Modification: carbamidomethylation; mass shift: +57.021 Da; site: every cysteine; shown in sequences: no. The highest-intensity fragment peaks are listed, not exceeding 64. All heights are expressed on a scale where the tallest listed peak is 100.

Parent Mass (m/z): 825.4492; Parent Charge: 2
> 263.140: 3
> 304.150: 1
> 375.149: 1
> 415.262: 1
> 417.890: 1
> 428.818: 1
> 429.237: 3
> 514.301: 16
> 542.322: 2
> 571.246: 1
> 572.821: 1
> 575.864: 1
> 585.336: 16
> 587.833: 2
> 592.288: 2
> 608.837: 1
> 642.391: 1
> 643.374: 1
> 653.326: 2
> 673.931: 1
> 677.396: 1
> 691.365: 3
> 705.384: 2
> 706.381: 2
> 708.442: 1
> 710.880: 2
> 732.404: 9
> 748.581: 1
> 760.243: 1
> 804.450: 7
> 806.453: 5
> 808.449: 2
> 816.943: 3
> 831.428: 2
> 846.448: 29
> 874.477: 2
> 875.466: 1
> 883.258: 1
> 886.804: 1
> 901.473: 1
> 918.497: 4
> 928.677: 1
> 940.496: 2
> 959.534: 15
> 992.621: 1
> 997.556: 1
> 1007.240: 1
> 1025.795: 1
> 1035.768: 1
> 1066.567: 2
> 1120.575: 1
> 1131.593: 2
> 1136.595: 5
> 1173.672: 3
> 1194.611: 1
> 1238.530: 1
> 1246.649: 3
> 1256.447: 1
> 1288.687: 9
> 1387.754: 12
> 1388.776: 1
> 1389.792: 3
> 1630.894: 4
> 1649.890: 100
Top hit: YVVDK[hydroxyisobutyryl]LNFAPLER
Probability correct: 90%
Next best: nothing close
PTMs: hydroxyisobutyrylation on K5
Molecular formula: C77H120N18O22
Precursor mass error: +0.8 ppm
Share of listed intensity explained: 76%
Bonds covered: 8 of 12
Order not shown by the fragments: Y1-V2, P10-R13
Assigned peaks: 514.301 -> y4; 585.336 -> y5; 732.404 -> y6; 846.448 -> y7; 959.534 -> y8; 1173.672 -> y9; 1288.687 -> y10; 1387.754 -> y11; 263.140 -> b2; 691.365 -> b5; 804.450 -> b6; 918.497 -> b7; 1136.595 -> b9; 901.473 -> b7-NH3; 816.943 -> parent-NH3^2; 1649.890 -> parent; 429.237 -> VDK[hydroxyisobutyryl] internal; 542.322 -> VDK[hydroxyisobutyryl]L internal

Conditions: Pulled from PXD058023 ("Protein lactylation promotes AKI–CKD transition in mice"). Taxonomy: Mus musculus. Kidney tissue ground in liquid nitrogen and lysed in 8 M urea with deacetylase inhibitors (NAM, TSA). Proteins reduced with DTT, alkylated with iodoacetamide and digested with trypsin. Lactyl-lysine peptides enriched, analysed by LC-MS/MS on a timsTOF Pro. Experimental condition: material: kidney. Cleavage enzyme: trypsin. Instrument = timsTOF Pro. These are deconvoluted peaks, so an ion of higher charge, the precursor included, can appear at its 1+ m/z.